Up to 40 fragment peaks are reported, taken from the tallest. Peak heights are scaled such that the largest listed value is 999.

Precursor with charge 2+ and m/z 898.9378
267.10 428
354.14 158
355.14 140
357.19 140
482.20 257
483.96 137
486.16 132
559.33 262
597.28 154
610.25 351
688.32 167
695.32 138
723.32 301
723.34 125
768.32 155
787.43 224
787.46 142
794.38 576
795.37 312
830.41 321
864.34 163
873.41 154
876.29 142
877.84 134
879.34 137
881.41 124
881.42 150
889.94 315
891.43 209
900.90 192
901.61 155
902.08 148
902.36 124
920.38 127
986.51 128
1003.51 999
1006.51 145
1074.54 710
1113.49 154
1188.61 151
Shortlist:
#1 HESQQLASETQALAQR | firm
Modifications: none
Chemical formula: C73H121N25O28
Monoisotopic mass: 1795.8813 Da
Precursor mass error: -11.3 ppm
Share of listed intensity explained: 53%
Matched peaks:
267.10 428 b2
354.14 158 b3
355.14 140 ?
357.19 140 y3-17
482.20 257 b4
483.96 137 ?
486.16 132 ?
559.33 262 ?
597.28 154 ?
610.25 351 b5
688.32 167 ?
695.32 138 ?
723.32 301 ?
723.34 125 b6
768.32 155 ?
787.43 224 y7
787.46 142 ?
794.38 576 b7
795.37 312 ?
830.41 321 y15^2+
864.34 163 ?
873.41 154 ?
876.29 142 ?
877.84 134 ?
879.34 137 ?
881.41 124 b8
881.42 150 ?
889.94 315 precursor-18^2+
891.43 209 ?
900.90 192 ?
901.61 155 ?
902.08 148 ?
902.36 124 ?
920.38 127 ?
986.51 128 y9-17
1003.51 999 y9
1006.51 145 ?
1074.54 710 y10
1113.49 154 ?
1188.61 151 ?

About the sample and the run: Experimental condition: organism: Macaca fascicularis; material: sperm. Digestion enzyme: trypsin. Instrument | timsTOF Pro.